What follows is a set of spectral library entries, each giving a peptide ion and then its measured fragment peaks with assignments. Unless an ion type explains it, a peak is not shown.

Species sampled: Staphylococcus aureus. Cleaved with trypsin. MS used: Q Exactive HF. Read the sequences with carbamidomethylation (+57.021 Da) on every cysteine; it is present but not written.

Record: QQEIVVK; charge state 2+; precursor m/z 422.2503
(72.08, 999) immonium V
(84.05, 776) immonium E-18
(84.08, 538) immonium K-17
(86.10, 584) immonium L/I
(101.07, 169) a1
(101.11, 26) immonium K
(102.06, 88) immonium E
(129.10, 600) y1-18
(130.09, 635) y1-17
(147.11, 931) y1
(171.15, 142) VV-28 internal
(185.17, 152) IV-28 internal
(199.14, 59) VV internal
(213.16, 85) IV internal
(215.14, 111) EI-28 internal
(228.17, 93) y2-18
(239.11, 177) b2-18
(240.10, 423) b2-17
(243.13, 147) EI internal
(246.18, 517) y2
(258.11, 121) QE internal
(324.19, 51) EIV-18 internal
(342.20, 93) EIV internal
(345.25, 236) y3
(368.16, 257) b3-18
(369.14, 261) b3-17
(386.17, 31) b3
(413.25, 68) prec-18^2+
(458.34, 74) y4
(481.24, 343) b4-18
(569.37, 35) y5-18
(580.31, 204) b5-18
(587.38, 70) y5
Chance of being right: 99%

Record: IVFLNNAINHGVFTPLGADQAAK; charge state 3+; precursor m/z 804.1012
(183.15, 159) PL-28 internal
(185.17, 999) a2
(200.14, 61) y2-18
(211.14, 78) PL internal
(213.16, 686) b2
(218.15, 140) y2
(219.15, 85) VF-28 internal
(228.13, 69) LN internal
(229.09, 117) NN internal
(233.16, 257) FL-28 internal
(244.09, 122) DQ internal
(247.14, 72) VF internal
(252.11, 73) NH internal
(261.16, 114) FL internal
(268.17, 71) PLG internal
(289.19, 145) y3
(300.13, 177) NNA internal
(309.13, 71) NHG internal
(315.13, 79) ADQ internal
(339.20, 62) PLGA internal
(360.23, 193) b3
(375.20, 55) FLN internal
(399.23, 77) y4-18
(400.22, 141) y4-17
(408.20, 57) NHGV internal
(413.21, 92) LNNA internal
(417.25, 220) y4
(435.74, 78) y9^2+
(454.23, 200) PLGAD internal
(532.27, 160) y5
(582.29, 111) PLGADQ internal
(603.31, 77) y6
(660.33, 457) y7
(706.37, 86) y14^2+
(773.42, 136) y8
(853.45, 56) y9-17
(870.47, 792) y9
(969.49, 57) y19^2+
(971.52, 182) y10
(1099.57, 54) y21^2+
(1118.58, 216) y11
(1217.65, 63) y12
(1274.68, 236) y13
(1411.74, 110) y14
(1525.78, 90) y15
Chance of being right: 99%